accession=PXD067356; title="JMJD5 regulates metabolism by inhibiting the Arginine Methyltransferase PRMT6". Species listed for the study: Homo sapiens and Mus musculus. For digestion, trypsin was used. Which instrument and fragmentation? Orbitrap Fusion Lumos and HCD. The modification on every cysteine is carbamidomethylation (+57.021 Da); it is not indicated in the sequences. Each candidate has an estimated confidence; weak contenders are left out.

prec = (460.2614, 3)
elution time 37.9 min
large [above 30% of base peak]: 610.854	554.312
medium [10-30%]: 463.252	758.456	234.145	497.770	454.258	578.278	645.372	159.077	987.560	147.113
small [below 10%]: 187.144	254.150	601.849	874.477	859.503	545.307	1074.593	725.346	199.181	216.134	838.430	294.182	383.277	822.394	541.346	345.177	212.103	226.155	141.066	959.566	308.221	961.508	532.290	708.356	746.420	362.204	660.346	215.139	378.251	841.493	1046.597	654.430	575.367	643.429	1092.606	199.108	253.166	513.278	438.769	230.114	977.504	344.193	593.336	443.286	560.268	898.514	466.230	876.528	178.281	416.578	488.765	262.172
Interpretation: GTLIRLFDTQSK
Match confidence: very high
Formula: C61H103N17O19; Monoisotopic mass: 1377.7616 Da; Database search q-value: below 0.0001; Neutral mass: 1377.762 Da
Fragment assignments:
- 610.854: y(10)++
- 554.312: y(9)++
- 463.252: y(4)+
- 234.145: y(2)+
- 497.770: y(8)++
- 454.258: prec-H2O+++
- 578.278: y(5)+
- 159.077: b(2)+
- 147.113: y(1)+
- 187.144: int. TL-CO
- 254.150: b(3)-H2O+
- 601.849: y(10)-H2O++
- 545.307: y(9)-H2O++
- 725.346: y(6)+
- 216.134: y(2)-H2O+
- 838.430: y(7)+
- 383.277: int. LIR
- 541.346: b(5)+
- 345.177: y(3)-NH3+
- 212.103: int. TQ-H2O
- 141.066: b(2)-H2O+
- 532.290: int. RLFD
- 362.204: y(3)+
- 215.139: int. TL
- 654.430: b(6)+
- 230.114: int. TQ
- 977.504: y(8)-NH3+
- 344.193: y(3)-H2O+
- 560.268: y(5)-H2O+
- 898.514: b(8)-H2O+
- 488.765: y(8)-H2O++
- 262.172: b(5)-H2O++